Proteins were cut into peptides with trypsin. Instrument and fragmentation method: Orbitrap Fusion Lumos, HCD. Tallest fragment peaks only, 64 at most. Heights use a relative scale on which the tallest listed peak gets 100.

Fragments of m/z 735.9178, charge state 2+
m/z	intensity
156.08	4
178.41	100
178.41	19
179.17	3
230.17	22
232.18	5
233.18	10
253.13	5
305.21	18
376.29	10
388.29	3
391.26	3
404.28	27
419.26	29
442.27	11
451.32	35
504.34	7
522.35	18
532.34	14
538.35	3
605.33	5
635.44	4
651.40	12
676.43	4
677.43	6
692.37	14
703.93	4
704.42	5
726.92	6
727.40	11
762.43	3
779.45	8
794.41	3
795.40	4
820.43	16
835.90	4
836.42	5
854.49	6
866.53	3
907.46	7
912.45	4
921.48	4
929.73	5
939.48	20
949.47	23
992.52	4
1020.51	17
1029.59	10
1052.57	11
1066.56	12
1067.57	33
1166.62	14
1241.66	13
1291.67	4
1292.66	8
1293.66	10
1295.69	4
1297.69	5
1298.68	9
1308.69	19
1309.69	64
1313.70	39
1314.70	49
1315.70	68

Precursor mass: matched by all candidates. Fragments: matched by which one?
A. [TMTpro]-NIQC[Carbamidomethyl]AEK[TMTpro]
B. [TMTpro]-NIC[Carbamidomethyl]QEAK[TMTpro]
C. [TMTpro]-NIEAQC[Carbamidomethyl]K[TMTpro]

Result: B, [TMTpro]-NIC[Carbamidomethyl]QEAK[TMTpro].

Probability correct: 0.99
Labelled peaks: cleaved tag (305.21) | a1 (391.26) | b1 (419.26) | y1 (451.32) | a2 (504.34) | y2 (522.35) | b2 (532.34) | y3 (651.40) | b3 (692.37) | prec-NH3²⁺ (727.40) | y4-NH3 (762.43) | y4 (779.45) | b4 (820.43) | y5-H2O (921.48) | y5 (939.48) | b5 (949.47) | a6 (992.52) | b6 (1020.51) | y6 (1052.57)